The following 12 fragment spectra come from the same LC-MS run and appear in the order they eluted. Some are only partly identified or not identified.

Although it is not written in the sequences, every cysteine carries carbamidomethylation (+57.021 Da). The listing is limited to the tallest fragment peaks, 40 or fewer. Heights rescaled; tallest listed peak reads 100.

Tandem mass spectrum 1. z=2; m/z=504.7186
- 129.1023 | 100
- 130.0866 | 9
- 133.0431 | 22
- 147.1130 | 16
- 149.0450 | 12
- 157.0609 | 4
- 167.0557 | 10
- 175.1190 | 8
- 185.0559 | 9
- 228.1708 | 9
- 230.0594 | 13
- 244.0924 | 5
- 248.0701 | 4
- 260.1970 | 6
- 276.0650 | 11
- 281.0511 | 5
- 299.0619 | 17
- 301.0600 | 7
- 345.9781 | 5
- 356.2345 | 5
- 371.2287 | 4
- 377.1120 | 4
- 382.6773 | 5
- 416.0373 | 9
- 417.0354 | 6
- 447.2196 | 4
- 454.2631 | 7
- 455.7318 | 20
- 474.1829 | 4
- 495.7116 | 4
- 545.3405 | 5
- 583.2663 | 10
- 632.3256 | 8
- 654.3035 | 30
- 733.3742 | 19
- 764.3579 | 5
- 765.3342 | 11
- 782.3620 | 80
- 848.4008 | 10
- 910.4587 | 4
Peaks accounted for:
mz,ion
147.1130,y1 +K
260.1970,y2 +I
632.3256,y5 +EDQ
733.3742,y6 +T
848.4008,y7 +D
276.0650,b2 +CD
377.1120,b3 +T
129.1023,y1-H2O
130.0866,y1-NH3
371.2287,y3-NH3
133.0431,a1
248.0701,a2
495.7116,precursor-H2O^2
474.1829,internal-TEDQ
Likeliest peptide: CDTEDQIK
P(correct): 99%
Alternatives: n/a
Modified residues: only the fixed ones
Molecular formula: C39H65N11O18S
Bonds covered: 5 of 7
Protein match: Complement C4B (Chido/Rodgers blood group) (LOC127366977, A0A8C4ES51)
Precursor neutral mass: 1007.423 Da
Probable co-eluting peptide: VKQACFTR, 2+, precursor 505.27. Ions: y1 175.1190, b2 228.1708, y4 583.2663, y5 654.3035, y6 782.3620, y7 910.4587

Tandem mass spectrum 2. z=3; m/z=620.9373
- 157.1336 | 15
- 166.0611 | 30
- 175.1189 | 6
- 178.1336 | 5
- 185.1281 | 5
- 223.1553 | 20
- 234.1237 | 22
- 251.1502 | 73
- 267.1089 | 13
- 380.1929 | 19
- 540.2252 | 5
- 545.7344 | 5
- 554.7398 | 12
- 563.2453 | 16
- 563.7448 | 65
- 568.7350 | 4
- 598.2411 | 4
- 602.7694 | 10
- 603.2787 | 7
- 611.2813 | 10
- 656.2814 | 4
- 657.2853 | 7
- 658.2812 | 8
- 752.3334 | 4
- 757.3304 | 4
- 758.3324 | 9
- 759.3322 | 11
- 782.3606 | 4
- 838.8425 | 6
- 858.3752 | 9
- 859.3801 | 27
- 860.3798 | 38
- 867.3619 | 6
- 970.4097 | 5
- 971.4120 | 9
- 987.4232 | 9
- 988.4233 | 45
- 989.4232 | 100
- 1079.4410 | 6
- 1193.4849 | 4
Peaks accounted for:
mz,ion
175.1189,y1 +R
752.3334,y6
867.3619,y7 +D
1079.4410,y9 +PD
540.2252,y9^2
1193.4849,y10 +N
838.8425,y14^2
185.1281,b2 +AL
782.3606,b7
157.1336,a2
Likeliest peptide: ALSCHVNPDDDSSCKR
P(correct): 90%
Alternatives: n/a
Modified residues: only the fixed ones
Molecular formula: C72H117N25O29S2
Bonds covered: 6 of 15
Protein match: A disintegrin and metalloproteinase with thrombospondin motifs 13 (adamts13, A0A8C4IU10)
Precursor neutral mass: 1859.790 Da

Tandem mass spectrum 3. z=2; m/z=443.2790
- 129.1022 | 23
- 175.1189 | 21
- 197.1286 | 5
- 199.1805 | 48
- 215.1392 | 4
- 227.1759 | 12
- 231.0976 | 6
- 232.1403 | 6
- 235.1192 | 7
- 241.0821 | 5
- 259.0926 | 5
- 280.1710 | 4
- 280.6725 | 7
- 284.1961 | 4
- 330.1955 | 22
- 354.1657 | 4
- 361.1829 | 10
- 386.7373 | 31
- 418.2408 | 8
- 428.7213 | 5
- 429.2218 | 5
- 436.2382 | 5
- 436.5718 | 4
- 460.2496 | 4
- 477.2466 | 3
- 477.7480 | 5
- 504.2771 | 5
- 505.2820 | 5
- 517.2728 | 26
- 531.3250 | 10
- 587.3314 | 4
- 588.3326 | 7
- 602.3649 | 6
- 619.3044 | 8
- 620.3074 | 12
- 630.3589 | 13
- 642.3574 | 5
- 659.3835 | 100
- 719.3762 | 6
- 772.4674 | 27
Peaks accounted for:
mz,ion
175.1189,y1 +R
418.2408,y3 +KD
531.3250,y4 +L
602.3649,y5 +A
659.3835,y6 +G
330.1955,y6^2
772.4674,y7 +L
386.7373,y7^2
227.1759,b2 +IL
284.1961,b3 +G
642.3574,y6-NH3
199.1805,a2
Likeliest peptide: ILGALKDR
P(correct): 99%
Alternatives: n/a
Modified residues: none
Molecular formula: C39H72N12O11
Bonds covered: 6 of 7
Protein match: Fibrinogen C-terminal domain-containing protein (fga, A0A8C4DM08)
Precursor neutral mass: 884.543 Da

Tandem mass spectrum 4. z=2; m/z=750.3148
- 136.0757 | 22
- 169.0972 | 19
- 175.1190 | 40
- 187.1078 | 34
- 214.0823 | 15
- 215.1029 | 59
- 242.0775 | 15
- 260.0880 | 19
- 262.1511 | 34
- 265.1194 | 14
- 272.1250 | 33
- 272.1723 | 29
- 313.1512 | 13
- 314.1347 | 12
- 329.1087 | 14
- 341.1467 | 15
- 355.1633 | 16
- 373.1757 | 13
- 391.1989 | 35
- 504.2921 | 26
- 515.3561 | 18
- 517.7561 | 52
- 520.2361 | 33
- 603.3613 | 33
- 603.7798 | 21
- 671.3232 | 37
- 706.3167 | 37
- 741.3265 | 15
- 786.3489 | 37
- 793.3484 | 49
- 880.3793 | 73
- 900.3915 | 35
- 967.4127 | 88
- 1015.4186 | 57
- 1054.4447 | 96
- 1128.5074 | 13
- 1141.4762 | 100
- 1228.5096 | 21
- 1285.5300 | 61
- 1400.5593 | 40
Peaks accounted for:
mz,ion
175.1190,y1 +R
262.1511,y2 +S
520.2361,y4 +EE
706.3167,y5 +W
793.3484,y6 +S
880.3793,y7 +S
967.4127,y8 +S
1054.4447,y9 +S
1141.4762,y10 +S
1228.5096,y11 +S
1285.5300,y12 +G
1400.5593,y13 +D
215.1029,b2 +VD
272.1250,b3 +G
341.1467,b4-H2O
187.1078,a2
242.0775,internal-DGS-H2O
260.0880,internal-DGS
Likeliest peptide: VDGSSSSSSWEESR
P(correct): 99%
Alternatives: n/a
Modified residues: none
Molecular formula: C59H90N18O28
Bonds covered: 12 of 13
Precursor neutral mass: 1498.615 Da

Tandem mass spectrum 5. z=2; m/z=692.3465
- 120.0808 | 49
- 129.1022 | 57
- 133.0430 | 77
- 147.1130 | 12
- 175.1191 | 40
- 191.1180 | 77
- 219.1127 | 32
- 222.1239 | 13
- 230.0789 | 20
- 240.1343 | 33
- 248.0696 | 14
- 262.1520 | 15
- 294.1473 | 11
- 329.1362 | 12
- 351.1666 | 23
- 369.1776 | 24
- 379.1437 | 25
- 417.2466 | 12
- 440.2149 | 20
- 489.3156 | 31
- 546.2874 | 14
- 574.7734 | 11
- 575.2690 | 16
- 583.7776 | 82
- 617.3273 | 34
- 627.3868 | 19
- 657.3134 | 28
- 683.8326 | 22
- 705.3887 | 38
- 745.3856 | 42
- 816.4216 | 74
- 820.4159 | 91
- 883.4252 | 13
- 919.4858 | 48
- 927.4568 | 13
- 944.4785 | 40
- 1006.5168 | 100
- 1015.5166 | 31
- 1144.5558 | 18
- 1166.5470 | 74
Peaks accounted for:
mz,ion
175.1191,y1 +R
417.2466,y3 +LE
546.2874,y4 +E
617.3273,y5 +A
745.3856,y6 +Q
816.4216,y7 +A
944.4785,y8 +Q
1015.5166,y9 +A
1144.5558,y10 +E
240.1343,b2 +[-17.0265]-QK
369.1776,b3 +E
440.2149,b4 +A
927.4568,y8-NH3
222.1239,b2-H2O
351.1666,b3-H2O
683.8326,precursor-NH3^2
Likeliest peptide: [-17.0265]-QKEAQAQAELER
P(correct): 99%
Alternatives: n/a
Modified residues: cyclisation to pyroglutamate on the N-terminus
Molecular formula: C57H94N18O22
Bonds covered: 9 of 11
Protein match: B30.2/SPRY domain-containing protein (si:ch211-14a17.10, A0A8P4GA14)
Precursor neutral mass: 1382.678 Da

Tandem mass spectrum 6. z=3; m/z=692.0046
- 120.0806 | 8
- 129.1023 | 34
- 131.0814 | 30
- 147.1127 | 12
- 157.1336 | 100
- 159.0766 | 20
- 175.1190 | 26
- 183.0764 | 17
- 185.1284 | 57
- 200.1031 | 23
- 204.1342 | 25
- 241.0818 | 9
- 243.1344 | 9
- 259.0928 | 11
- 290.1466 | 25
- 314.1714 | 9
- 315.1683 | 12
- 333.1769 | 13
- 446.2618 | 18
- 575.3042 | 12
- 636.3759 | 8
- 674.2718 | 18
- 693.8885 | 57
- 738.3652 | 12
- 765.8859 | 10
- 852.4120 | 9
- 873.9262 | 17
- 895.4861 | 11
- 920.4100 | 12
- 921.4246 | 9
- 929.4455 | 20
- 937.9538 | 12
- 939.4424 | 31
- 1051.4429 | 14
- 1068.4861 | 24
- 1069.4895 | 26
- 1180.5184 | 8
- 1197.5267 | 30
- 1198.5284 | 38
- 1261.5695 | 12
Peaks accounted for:
mz,ion
147.1127,y1 +K
131.0814,y2^2 +N
895.4861,y7
765.8859,y13^2
873.9262,y15^2 +TD
937.9538,y16^2 +Q
200.1031,b2 +AQ
129.1023,y1-H2O
929.4455,y16-NH3^2
183.0764,b2-NH3
120.0806,Imm-F
Likeliest peptide: AQQTDGSFTDKSFFRPNK
P(correct): 90%
Alternatives: n/a
Modified residues: none
Molecular formula: C91H136N26O30
Bonds covered: 6 of 17
Precursor neutral mass: 2072.992 Da
Probable co-eluting peptide: ALEESNYELEGK, 2+, precursor 691.33. Ions: b2 185.1284, y2 204.1342, b3 314.1714, y3 333.1769, y4 446.2618, y5 575.3042, y6 738.3652, y7 852.4120, y8 939.4424, y9 1068.4861, y10 1197.5267

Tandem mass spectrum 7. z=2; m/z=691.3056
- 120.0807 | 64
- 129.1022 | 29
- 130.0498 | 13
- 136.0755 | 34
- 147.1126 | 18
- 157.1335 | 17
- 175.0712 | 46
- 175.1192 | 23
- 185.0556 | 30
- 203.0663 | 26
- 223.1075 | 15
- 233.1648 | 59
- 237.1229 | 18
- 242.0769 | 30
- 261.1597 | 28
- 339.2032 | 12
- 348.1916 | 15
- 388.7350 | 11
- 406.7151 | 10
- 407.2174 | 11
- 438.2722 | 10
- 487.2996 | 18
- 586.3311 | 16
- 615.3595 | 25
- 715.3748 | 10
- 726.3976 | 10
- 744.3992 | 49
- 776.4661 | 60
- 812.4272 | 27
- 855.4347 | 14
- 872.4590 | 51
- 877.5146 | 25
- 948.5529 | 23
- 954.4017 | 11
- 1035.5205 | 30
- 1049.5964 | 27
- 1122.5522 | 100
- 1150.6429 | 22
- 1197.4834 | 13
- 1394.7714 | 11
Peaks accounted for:
mz,ion
175.1192,y1 +R
954.4017,y7
1197.4834,y9 +DQ
157.1335,a2
120.0807,Imm-F
Likeliest peptide: ALDQNEMEEFR
P(correct): 90%
Alternatives: n/a
Modified residues: none
Molecular formula: C57H88N16O22S
Bonds covered: 3 of 10
Protein match: Apolipoprotein M (A0A8C4EH70)
Precursor neutral mass: 1380.597 Da
Probable co-eluting peptide: LFSYQEQALQR, 2+, precursor 691.86. Ions: b2 261.1597, b3 348.1916, y4 487.2996, y5 615.3595, y6 744.3992, y7 872.4590, y8 1035.5205, y9 1122.5522

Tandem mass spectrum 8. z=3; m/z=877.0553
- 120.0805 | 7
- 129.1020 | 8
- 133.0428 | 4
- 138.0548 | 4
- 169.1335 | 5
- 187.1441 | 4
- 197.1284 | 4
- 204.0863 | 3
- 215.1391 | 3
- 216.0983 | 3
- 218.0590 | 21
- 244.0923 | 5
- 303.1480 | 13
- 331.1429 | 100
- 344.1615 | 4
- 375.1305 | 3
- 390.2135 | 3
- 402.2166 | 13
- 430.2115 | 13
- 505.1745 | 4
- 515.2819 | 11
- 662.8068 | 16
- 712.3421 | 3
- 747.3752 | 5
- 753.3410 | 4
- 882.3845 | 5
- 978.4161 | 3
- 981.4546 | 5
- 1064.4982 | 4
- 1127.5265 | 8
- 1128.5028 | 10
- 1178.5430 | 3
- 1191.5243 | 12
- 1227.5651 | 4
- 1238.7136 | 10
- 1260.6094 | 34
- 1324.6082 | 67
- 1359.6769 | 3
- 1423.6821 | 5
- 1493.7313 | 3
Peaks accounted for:
mz,ion
1191.5243,y10
244.0923,b2 +QD
375.1305,b3 +M
344.1615,y3-NH3
1127.5265,y10-CH4SO
505.1745,b4-NH3
216.0983,a2
120.0805,Imm-F
Likeliest peptide: QDMFMVDENTKVPVQM[+15.9949]MNNEGR
P(correct): 35%
Alternatives: QDMFMVDENTKVPVQMM[+15.9949]NNEGR (25%)
The fragments leave the site open.
Precursor neutral mass: 2628.144 Da
Probable co-eluting peptide: CGLVPVM[+15.9949]VEQYDEAK, 2+, precursor 877.41. Ions: b2 218.0590, b3 331.1429, b4 430.2115, y6 753.3410, y7 882.3845, y8 981.4546, y11 1324.6082, y12 1423.6821

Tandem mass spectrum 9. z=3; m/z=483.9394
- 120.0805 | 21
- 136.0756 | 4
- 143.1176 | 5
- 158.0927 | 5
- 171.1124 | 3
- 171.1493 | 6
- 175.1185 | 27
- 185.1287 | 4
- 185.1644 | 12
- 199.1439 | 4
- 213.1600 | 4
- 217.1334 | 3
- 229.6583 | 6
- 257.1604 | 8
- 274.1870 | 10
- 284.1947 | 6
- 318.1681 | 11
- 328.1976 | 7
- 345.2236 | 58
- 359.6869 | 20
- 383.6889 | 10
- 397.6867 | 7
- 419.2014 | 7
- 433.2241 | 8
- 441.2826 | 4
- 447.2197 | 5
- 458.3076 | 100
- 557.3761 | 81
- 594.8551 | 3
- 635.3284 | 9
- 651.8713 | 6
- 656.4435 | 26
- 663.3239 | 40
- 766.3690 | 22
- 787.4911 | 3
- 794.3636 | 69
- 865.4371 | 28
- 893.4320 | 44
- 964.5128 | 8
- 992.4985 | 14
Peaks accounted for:
mz,ion
175.1185,y1 +R
274.1870,y2 +V
345.2236,y3 +A
458.3076,y4 +I
229.6583,y4^2
557.3761,y5 +V
656.4435,y6 +V
787.4911,y7 +M
651.8713,y11^2
419.2014,b3 +FDR
663.3239,b5 +PF
794.3636,b6 +M
397.6867,b6^2
893.4320,b7 +V
447.2197,b7^2
992.4985,b8 +V
158.0927,y1-NH3
257.1604,y2-NH3
328.1976,y3-NH3
441.2826,y4-NH3
635.3284,a5
766.3690,a6
865.4371,a7
143.1176,internal-AV-CO
171.1124,internal-AV
171.1493,internal-VV-CO
185.1287,internal-IA
185.1644,internal-VI-CO
199.1439,internal-VV
213.1600,internal-VI
284.1947,internal-VIA
120.0805,Imm-F
Likeliest peptide: FDRPFMVVIAVR
P(correct): 99%
Alternatives: n/a
Modified residues: none
Molecular formula: C68H108N18O15S
Bonds covered: 9 of 11
Protein match: Thyroxine-binding globulin (LOC127375470, A0A8P4KNY5)
Precursor neutral mass: 1448.796 Da

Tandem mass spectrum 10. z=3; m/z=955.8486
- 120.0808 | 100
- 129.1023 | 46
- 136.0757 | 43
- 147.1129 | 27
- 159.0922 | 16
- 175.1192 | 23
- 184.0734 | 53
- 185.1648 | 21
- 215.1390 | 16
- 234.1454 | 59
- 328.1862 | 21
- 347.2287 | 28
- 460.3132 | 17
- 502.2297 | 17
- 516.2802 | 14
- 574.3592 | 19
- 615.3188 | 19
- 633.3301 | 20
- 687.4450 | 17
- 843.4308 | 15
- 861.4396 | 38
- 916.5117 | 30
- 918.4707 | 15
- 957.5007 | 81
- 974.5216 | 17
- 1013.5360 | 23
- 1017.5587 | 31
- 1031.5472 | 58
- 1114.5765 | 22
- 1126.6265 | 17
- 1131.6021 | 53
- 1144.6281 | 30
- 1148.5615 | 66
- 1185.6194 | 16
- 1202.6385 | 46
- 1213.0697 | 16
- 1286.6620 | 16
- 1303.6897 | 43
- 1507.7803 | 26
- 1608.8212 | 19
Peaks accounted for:
mz,ion
147.1129,y1 +K
234.1454,y2 +S
347.2287,y3 +L
460.3132,y4 +L
574.3592,y5 +N
687.4450,y6 +L
916.5117,y8 +ND
1017.5587,y9 +T
1131.6021,y10 +N
1202.6385,y11 +A
1303.6897,y12 +T
1507.7803,y14 +GF
1608.8212,y15 +T
633.3301,b6
861.4396,b8 +LD
974.5216,b9 +I
1031.5472,b10 +G
1144.6281,b11 +L
129.1023,y1-H2O
1114.5765,y10-NH3
1185.6194,y11-NH3
1286.6620,y12-NH3
502.2297,b5-H2O
615.3188,b6-H2O
843.4308,b8-H2O
1013.5360,b10-H2O
1126.6265,b11-H2O
215.1390,internal-LT
120.0808,Imm-F
Likeliest peptide: IATM[+15.9949]SILDIGLLTGFTANTNDLNLLSK
P(correct): 99%
Alternatives: n/a
Modified residues: oxidation on M4
Molecular formula: C126H213N31O42S
Bonds covered: 18 of 26
Protein match: Complement C3 (LOC127354389, A0A8C4HN87)
Precursor neutral mass: 2864.524 Da

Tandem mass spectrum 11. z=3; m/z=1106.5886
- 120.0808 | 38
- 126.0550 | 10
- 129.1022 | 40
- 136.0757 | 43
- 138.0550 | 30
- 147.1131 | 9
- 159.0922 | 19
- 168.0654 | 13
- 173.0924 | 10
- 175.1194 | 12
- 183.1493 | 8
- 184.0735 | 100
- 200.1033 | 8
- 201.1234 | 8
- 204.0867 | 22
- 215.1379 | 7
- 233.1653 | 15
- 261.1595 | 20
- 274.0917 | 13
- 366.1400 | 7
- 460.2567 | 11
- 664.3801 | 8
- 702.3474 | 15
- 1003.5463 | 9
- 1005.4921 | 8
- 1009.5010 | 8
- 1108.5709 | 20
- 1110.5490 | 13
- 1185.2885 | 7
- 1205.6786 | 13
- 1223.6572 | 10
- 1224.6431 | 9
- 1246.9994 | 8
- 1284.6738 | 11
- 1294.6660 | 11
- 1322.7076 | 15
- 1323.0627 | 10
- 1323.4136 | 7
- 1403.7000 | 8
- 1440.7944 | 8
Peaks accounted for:
mz,ion
147.1131,y1 +K
261.1595,y2 +N
1009.5010,y9
1110.5490,y10 +T
1294.6660,y12 +AI
1003.5463,b9
664.3801,b12^2 +PNL
1440.7944,b13 +I
129.1022,y1-H2O
136.0757,Imm-Y
Likeliest peptide: AVGYLETRLPNLIYSYAVAITSYALANENK
P(correct): 90%
Alternatives: n/a
Modified residues: none
Molecular formula: C152H237N37O46
Bonds covered: 8 of 29
Protein match: Complement C3 (LOC127354389, A0A8C4HN87)
Precursor neutral mass: 3316.744 Da

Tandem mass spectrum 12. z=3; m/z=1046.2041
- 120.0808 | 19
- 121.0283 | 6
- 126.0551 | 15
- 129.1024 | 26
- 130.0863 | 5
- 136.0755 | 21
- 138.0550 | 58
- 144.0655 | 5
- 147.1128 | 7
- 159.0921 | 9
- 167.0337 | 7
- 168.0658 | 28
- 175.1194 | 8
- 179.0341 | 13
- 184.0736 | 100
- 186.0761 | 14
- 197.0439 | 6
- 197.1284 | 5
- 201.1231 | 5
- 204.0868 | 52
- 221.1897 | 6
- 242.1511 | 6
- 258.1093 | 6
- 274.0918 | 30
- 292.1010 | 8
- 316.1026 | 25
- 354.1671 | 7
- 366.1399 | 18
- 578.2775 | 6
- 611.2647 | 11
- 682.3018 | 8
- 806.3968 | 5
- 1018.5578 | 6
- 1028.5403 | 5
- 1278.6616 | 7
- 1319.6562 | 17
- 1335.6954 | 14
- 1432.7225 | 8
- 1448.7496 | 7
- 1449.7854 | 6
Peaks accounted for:
mz,ion
147.1128,y1 +K
1278.6616,y12
1335.6954,y13 +G
1448.7496,y14 +L
354.1671,b3 +[-17.0265]-QEL
611.2647,b5 +QE
682.3018,b6 +A
129.1024,y1-H2O
130.0863,y1-NH3
1319.6562,y26-NH3^2
120.0808,Imm-F
Likeliest peptide: [-17.0265]-QELQEALTSMGLGSLFLGPDLSGISDHPLK
P(correct): 60%
Alternatives: n/a
Precursor neutral mass: 3135.590 Da

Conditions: This one is from Dicentrarchus labrax. Experimental condition: material: blood serum. Digestion of the proteins employed trypsin. These spectra were measured on Orbitrap Exploris 480.